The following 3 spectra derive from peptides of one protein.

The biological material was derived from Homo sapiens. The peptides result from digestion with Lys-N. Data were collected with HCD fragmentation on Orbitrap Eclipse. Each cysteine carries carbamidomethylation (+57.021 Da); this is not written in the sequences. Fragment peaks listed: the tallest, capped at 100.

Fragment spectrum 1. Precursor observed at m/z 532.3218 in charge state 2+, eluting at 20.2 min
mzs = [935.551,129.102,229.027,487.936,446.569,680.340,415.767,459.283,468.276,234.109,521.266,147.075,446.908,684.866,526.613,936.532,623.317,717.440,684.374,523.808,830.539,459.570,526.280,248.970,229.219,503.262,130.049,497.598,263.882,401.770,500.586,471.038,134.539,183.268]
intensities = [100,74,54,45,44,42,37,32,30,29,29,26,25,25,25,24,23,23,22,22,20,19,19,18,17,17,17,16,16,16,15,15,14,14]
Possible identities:
  KPVRVHLSQ - 95%
Fragment annotation: 130.049 is y1-NH3, 147.075 is y1, 234.109 is y2, 415.767 is b7++, 459.283 is b8++, 468.276 is y8++, 523.808 is precursor-NH3++, 717.440 is b6, 830.539 is b7, 935.551 is y8

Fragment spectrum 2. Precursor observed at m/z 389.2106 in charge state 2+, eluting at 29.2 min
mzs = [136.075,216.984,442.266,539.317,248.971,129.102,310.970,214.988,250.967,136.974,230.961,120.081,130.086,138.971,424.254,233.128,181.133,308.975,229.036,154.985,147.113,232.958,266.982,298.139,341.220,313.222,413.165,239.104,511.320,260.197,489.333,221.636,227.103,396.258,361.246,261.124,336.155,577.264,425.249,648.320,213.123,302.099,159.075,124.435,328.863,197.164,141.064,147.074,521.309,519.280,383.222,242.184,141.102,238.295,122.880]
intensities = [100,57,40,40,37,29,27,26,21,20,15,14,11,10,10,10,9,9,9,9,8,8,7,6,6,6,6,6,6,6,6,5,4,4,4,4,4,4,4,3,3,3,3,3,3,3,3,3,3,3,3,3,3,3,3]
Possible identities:
  KLAEPYG - 90%
Fragment annotation: 136.075 is immonium Y, 213.123 is b4-NH3++, 221.636 is b4++, 239.104 is y2, 242.184 is b2, 298.139 is int AEP, 313.222 is b3, 336.155 is y3, 424.254 is b4-H2O, 442.266 is b4, 511.320 is a5, 521.309 is b5-H2O, 539.317 is b5

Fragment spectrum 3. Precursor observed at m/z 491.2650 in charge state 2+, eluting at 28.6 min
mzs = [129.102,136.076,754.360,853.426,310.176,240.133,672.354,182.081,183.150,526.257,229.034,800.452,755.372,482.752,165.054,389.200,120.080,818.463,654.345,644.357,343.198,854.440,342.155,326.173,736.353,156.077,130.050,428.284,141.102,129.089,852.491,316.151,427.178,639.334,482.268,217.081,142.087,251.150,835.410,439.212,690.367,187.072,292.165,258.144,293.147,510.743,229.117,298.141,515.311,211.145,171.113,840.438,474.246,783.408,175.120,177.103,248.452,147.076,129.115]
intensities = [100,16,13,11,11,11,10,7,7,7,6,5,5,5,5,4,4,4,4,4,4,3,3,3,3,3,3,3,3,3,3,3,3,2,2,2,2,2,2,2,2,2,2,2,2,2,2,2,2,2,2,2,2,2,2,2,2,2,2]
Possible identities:
  KVDLSEKY - 99%
Fragment annotation: 136.076 is immonium Y, 182.081 is y1, 211.145 is b2-NH3, 292.165 is y2-H2O, 293.147 is y2-NH3, 298.141 is int DLS-H2O, 310.176 is y2, 316.151 is int DLS, 326.173 is b3-NH3, 343.198 is b3, 439.212 is y3, 482.752 is precursor-NH3++, 526.257 is y4, 639.334 is y5, 644.357 is a6, 654.345 is b6-H2O, 672.354 is b6, 736.353 is y6-H2O, 754.360 is y6, 800.452 is b7, 835.410 is y7-H2O, 853.426 is y7

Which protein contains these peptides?
Matrin-3 (MATR3, P43243).

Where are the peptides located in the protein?
KPVRVHLSQ (464-472), KLAEPYG (515-521), KVDLSEKY (565-572).

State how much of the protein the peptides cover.
In residues: 24 of 847, or 3%.